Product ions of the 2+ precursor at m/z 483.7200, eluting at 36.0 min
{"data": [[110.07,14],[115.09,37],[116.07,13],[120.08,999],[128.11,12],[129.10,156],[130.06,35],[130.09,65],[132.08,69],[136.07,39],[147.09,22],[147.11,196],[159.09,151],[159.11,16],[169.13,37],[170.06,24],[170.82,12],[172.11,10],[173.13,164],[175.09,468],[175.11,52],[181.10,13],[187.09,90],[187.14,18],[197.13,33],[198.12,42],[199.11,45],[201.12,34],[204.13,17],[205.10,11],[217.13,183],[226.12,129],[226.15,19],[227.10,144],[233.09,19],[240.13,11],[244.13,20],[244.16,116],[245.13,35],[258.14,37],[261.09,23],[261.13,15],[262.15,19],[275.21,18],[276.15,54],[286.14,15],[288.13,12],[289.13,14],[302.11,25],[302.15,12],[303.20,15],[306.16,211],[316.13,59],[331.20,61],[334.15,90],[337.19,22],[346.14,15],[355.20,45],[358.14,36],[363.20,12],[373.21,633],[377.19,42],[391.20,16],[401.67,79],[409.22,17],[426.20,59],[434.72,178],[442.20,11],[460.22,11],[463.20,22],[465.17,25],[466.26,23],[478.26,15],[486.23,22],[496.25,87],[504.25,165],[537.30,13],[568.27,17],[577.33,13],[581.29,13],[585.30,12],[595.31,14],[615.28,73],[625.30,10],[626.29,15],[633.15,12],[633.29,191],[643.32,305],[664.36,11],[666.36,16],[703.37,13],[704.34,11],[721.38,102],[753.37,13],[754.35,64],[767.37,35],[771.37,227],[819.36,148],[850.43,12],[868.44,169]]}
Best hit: FWEMPEK
Probability correct: 99%
Molecular formula: C46H63N9O12S; Precursor mass error: -6.5 ppm; Matched intensity: 50%; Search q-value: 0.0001; Protein match: ESF1 homolog (ESF1, Q9H501); Protein positions: 22-28; Organism: Homo sapiens; Neutral mass: 965.425 Da
Peak identities: 120.08 immonium F, 129.10 y1-H2O, 130.09 y1-NH3, 147.11 y1, 159.09 immonium W, 199.11 PE-CO internal, 227.10 PE internal, 233.09 EM-CO internal, 258.14 y2-H2O, 261.09 EM internal, 276.15 y2, 288.13 WE-CO internal, 306.16 a2, 316.13 WE internal, 334.15 b2, 355.20 y3-H2O, 358.14 EMP internal, 373.21 y3, 401.67 y6-NH3^2+, 463.20 b3, 486.23 y4-H2O, 504.25 y4, 615.28 y5-H2O, 633.29 y5, 819.36 y6

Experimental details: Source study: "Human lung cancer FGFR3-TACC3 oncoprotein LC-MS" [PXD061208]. The sample is from Homo sapiens. The sample: strain: A549; material: cell lysate immunoprecipitate; extract: anti-FLAG immunoprecipitation. The proteins underwent trypsin digestion. MS instrument: Orbitrap Exploris 480 | fragmentation: HCD.